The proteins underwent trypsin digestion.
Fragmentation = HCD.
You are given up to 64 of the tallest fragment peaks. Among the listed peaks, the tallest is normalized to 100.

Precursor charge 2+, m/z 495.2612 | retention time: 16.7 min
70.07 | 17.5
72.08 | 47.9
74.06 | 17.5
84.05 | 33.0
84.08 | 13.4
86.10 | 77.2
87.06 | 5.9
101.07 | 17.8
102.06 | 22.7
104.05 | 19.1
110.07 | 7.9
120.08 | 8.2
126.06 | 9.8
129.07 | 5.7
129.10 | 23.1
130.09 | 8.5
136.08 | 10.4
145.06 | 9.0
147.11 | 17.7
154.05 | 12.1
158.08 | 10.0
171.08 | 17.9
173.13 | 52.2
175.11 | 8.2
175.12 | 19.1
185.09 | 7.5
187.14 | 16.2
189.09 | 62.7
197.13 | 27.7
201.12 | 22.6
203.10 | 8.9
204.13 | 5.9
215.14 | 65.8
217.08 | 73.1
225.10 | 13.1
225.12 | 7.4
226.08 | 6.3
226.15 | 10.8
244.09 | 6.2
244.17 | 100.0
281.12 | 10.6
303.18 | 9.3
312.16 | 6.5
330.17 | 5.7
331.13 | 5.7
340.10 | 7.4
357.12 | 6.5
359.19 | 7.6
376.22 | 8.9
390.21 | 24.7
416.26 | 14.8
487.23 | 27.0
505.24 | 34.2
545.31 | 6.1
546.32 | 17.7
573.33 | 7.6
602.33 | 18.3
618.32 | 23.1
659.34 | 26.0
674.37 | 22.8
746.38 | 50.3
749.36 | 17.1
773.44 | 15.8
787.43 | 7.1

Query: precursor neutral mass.
988.508 Da, where the mass equals 2 times (m/z − 1.00728).

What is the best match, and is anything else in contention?
* SEVTTIDPK, almost certain, 99%

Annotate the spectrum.
147.11 [y1], 244.17 [y2], 359.19 [y3], 573.33 [y5], 674.37 [y6], 773.44 [y7], 217.08 [b2], 129.10 [y1-18], 130.09 [y1-17], 226.15 [y2-18], 189.09 [a2], 312.16 [internal EVT-18], 330.17 [internal EVT], 70.07 [immonium P], 72.08 [immonium V], 74.06 [immonium T], 84.05 [immonium E-18], 84.08 [immonium K-17], 86.10 [immonium L/I], 102.06 [immonium E]

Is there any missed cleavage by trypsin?
None.

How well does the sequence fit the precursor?
Calculated m/z 495.2611 implies an error of +0.2 ppm.